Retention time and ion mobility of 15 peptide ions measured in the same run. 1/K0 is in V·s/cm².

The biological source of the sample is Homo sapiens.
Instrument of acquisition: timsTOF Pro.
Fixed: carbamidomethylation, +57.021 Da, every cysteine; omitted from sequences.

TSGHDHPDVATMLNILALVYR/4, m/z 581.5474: 100.6 min, 1/K0 0.885
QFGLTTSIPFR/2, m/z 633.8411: 71.8 min, 1/K0 0.925
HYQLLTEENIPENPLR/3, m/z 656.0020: 63.6 min, 1/K0 0.821
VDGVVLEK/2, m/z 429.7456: 32.8 min, 1/K0 0.779
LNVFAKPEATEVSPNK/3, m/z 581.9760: 44.6 min, 1/K0 0.834
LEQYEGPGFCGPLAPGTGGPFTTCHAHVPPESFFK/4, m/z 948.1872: 78.3 min, 1/K0 0.937
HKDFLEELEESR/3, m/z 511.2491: 52.8 min, 1/K0 0.825
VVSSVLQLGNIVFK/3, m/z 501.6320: 89.4 min, 1/K0 0.854
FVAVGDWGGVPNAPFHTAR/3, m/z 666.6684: 69.4 min, 1/K0 0.863
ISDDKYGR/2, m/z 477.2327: 4.3 min, 1/K0 0.817
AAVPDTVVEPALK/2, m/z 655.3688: 52.6 min, 1/K0 0.990
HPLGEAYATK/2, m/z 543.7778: 19.5 min, 1/K0 0.879
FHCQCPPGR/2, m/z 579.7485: 15.8 min, 1/K0 0.862
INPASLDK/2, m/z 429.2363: 28.6 min, 1/K0 0.764
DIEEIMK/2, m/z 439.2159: 45.8 min, 1/K0 0.810